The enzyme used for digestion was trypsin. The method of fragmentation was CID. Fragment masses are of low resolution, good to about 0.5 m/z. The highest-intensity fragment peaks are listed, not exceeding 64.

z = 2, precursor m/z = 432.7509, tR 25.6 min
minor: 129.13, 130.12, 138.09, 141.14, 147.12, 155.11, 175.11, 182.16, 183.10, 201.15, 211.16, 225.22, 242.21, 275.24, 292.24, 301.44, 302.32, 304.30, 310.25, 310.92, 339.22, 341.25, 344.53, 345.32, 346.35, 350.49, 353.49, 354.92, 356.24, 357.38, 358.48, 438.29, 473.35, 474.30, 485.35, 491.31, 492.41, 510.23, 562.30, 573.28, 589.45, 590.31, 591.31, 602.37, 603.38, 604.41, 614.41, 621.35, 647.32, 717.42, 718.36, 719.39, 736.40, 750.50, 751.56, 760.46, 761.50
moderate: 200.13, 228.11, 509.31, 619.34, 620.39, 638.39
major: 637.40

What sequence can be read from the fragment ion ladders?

Neutral mass 863.487 Da (precursor m/z 432.7509, 2+).

y ladder, read from the C-terminal end, beginning with water plus a proton (19.018):
y1 147.12: +128.10 = K/Q
y2 275.24: +128.12 = K/Q
y3 438.29: +163.05 = Y
y4 509.31: +71.02 = A
y5 637.40: +128.09 = K/Q
y6 750.50: +113.10 = L/I
End of the y ladder to MH+: 113.99 = N

b series from the N-terminal end, starting value H+ (1.007):
b2 228.11: +227.10 = a gap that fits A + R, or K/Q + V, or L/I + N (order open)
b3 356.24: +128.13 = K/Q
b5 590.31: +234.07 = a gap that fits A + Y, or F + S, or H + P, or M(+15.99) + S (order open)
b6 718.36: +128.05 = K/Q
From the last b ion up to MH+ less water: 128.12 = K/Q

The peptide assignment is NIQAYKK, for which the calculated mass is 863.487 Da. Caveat: nothing in these steps tells L from I or K from Q.

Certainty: 99%
Peak labels:
147.12 y1
275.24 y2
438.29 y3
509.31 y4
637.40 y5
750.50 y6
228.11 b2
356.24 b3
590.31 b5
718.36 b6
129.13 y1-H2O
491.31 y4-H2O
619.34 y5-H2O
620.39 y5-NH3
211.16 b2-NH3
339.22 b3-NH3
573.28 b5-NH3
200.13 a2
357.38 b3 13C
510.23 y4 13C
591.31 b5 13C
621.35 y5-NH3 13C
638.39 y5 13C
751.56 y6 13C